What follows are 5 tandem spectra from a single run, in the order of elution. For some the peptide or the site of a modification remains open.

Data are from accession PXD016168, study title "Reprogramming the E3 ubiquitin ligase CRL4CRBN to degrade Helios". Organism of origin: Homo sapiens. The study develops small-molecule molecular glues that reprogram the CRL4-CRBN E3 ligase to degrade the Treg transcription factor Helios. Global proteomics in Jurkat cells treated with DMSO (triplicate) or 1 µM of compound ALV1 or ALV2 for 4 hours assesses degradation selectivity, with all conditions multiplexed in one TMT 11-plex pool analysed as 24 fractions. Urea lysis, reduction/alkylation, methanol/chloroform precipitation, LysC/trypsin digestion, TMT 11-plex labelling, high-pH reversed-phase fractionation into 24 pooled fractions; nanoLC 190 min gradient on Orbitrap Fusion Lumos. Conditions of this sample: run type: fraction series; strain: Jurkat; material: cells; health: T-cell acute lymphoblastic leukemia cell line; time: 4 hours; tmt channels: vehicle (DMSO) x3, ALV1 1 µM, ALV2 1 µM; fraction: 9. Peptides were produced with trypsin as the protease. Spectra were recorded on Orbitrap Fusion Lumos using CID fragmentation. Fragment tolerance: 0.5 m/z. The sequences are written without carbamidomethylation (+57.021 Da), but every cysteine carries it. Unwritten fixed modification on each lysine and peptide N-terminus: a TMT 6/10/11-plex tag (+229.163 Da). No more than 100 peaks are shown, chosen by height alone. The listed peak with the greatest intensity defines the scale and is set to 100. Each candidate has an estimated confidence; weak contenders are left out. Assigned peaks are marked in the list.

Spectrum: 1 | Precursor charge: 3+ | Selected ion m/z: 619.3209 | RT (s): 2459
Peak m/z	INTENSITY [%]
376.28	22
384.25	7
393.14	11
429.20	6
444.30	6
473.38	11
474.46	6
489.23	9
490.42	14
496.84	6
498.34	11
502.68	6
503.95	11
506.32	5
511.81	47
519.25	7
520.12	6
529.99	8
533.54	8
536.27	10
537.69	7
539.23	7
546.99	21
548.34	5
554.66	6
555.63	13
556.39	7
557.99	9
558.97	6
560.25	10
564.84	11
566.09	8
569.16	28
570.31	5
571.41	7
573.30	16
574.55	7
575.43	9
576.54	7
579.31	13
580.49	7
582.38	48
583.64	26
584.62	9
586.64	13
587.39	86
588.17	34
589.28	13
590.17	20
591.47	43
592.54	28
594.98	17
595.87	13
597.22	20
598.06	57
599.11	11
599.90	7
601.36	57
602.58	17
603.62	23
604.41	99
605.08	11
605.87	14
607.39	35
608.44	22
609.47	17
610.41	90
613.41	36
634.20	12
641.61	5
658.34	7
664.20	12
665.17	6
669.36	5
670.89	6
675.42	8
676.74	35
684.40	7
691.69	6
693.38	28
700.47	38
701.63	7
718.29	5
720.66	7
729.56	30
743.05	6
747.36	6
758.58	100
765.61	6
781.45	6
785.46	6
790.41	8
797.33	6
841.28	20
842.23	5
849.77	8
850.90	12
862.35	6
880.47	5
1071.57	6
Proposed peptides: none found

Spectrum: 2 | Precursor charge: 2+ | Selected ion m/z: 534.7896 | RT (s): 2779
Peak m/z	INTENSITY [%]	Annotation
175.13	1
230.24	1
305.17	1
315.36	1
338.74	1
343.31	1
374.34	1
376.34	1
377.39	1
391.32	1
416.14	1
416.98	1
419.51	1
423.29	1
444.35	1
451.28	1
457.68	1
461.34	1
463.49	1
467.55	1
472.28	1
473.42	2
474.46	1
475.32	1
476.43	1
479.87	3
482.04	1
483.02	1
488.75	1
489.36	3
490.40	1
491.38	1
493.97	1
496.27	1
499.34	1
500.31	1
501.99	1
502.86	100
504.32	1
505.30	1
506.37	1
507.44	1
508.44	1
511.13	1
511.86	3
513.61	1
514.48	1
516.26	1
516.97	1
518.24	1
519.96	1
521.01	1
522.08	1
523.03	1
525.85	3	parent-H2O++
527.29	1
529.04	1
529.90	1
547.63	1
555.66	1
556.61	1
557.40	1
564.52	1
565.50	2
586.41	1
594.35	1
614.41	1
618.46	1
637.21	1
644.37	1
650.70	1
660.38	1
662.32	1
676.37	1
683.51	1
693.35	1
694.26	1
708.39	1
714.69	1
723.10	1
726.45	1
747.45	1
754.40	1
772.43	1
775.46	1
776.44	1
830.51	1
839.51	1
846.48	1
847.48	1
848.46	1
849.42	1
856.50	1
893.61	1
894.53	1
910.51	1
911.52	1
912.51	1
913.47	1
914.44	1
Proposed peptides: {"LMSGEFR": 0.60}

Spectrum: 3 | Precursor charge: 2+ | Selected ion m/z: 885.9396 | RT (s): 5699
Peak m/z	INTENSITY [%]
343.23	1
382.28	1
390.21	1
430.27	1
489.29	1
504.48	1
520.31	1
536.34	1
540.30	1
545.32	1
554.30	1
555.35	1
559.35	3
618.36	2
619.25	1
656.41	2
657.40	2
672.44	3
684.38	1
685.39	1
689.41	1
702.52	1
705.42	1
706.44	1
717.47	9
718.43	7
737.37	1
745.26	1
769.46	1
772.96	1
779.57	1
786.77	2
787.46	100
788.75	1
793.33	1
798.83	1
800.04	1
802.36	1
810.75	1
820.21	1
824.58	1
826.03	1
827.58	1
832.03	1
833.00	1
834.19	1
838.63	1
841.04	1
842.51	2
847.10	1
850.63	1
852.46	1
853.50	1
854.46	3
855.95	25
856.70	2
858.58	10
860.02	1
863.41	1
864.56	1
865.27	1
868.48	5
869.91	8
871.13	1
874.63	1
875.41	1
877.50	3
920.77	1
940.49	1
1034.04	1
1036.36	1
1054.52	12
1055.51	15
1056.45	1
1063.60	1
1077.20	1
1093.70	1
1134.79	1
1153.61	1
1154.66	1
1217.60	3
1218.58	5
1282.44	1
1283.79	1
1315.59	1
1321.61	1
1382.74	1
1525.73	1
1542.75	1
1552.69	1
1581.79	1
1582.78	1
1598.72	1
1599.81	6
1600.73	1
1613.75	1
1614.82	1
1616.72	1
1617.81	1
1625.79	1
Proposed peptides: unknown

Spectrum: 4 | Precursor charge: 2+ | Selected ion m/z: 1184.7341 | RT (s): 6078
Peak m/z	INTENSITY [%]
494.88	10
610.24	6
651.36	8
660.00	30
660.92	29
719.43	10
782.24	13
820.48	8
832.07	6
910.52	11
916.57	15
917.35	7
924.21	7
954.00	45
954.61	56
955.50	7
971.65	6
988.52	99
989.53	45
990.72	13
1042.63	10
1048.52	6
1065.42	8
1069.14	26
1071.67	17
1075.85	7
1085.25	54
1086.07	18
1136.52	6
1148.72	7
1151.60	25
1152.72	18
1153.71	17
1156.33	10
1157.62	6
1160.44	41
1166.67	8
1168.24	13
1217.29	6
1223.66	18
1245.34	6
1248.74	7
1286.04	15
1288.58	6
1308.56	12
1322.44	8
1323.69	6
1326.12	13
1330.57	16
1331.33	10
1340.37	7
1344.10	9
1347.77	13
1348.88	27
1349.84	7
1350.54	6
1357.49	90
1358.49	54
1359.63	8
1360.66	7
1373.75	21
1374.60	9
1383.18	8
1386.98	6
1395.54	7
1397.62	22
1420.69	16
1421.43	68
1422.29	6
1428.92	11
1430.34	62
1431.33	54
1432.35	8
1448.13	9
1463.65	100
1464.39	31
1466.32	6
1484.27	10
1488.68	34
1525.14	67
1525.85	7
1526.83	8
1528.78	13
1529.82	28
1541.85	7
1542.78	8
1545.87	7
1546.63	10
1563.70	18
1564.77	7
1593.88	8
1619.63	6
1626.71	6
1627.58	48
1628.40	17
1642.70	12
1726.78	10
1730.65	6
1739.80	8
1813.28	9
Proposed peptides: unassigned

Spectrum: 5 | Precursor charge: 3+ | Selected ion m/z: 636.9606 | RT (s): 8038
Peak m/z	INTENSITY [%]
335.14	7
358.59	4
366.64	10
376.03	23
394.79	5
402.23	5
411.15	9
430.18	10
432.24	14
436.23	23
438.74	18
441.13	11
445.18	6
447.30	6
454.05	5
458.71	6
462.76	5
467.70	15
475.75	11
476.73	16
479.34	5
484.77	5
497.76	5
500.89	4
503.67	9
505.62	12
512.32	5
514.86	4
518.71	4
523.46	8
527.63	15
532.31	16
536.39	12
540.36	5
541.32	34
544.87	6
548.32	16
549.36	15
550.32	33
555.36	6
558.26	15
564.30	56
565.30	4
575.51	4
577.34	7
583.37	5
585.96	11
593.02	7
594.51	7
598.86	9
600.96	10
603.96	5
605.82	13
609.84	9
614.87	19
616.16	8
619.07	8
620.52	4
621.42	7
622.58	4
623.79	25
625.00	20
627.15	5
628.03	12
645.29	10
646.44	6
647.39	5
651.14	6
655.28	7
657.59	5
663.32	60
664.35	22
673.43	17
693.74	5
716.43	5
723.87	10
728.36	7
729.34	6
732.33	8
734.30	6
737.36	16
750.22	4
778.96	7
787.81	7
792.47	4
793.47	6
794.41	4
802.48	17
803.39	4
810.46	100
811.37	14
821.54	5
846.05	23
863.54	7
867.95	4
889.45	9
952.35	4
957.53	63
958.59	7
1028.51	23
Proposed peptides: no confident match